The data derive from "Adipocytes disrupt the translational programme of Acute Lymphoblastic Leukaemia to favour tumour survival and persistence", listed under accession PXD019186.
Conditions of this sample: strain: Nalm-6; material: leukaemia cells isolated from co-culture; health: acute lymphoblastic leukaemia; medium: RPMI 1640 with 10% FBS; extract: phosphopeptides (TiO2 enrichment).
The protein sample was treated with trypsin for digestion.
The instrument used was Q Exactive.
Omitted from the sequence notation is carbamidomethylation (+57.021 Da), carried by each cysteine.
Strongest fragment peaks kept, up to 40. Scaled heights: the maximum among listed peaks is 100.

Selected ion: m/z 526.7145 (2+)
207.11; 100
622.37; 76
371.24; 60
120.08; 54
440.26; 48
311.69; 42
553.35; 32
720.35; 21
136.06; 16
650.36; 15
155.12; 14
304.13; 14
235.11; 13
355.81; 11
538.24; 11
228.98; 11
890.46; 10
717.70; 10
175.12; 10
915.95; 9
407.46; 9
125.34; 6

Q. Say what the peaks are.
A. a(2) = 207.11, y(3) = 371.24, immonium F = 120.08, y(4)-98 = 440.26, y(5)-98 = 553.35, y(6)-98 = 720.35, b(3)-98 = 304.13, b(2) = 235.11, y(4) = 538.24, y(1) = 175.12

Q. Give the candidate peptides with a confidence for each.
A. SFS(+79.97)IS(+79.97)PVR [0.99]

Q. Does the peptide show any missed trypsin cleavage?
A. There are none.

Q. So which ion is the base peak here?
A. The peak at m/z 207.11 is a(2): the first 2 residues (SF), charge 1+, minus CO.

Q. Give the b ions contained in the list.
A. b2.

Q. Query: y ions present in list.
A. y1, y3 and y4.